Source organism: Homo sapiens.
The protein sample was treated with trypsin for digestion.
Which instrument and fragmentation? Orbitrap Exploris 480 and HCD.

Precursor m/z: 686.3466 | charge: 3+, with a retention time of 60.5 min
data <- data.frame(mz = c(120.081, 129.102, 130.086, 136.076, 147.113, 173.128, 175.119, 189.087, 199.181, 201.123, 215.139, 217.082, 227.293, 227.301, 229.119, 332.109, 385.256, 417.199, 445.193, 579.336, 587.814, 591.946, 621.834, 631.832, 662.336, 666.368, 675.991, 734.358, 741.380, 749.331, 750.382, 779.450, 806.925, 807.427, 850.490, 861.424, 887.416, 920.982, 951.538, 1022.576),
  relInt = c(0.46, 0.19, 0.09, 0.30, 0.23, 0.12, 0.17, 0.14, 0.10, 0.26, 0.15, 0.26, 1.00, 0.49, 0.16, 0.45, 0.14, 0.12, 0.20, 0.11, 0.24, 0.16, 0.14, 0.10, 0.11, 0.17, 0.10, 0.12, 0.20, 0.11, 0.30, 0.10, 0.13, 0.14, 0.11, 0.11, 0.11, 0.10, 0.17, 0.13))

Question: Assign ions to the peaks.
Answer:
- 175.119: y1
- 385.256: y3
- 579.336: y5
- 666.368: y6
- 779.450: y7
- 850.490: y8
- 951.538: y9
- 1022.576: y10
- 621.834: y12^2+
- 750.382: y14^2+
- 806.925: y15^2+
- 920.982: y17^2+
- 217.082: b2
- 332.109: b3
- 445.193: b4
- 741.380: y14-18^2+
- 189.087: a2
- 417.199: a4
- 173.128: internal LS-28
- 201.123: internal LS
- 229.119: internal DL
- 136.076: immonium Y
- 807.427: y15^2+ iso1

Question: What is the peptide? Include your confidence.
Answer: SEDLLEQGYATALSGHPLR, 99%

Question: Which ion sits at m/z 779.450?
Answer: The ion y7 gives the peak at m/z 779.450; it corresponds to the last 7 residues (LSGHPLR), charge 1+.

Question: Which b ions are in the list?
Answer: b2, b3 and b4.

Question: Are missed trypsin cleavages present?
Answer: Count: 0.

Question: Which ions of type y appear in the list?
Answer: y1, y3, y5, y6, y7, y8, y9, y10, y12, y14, y15 and y17.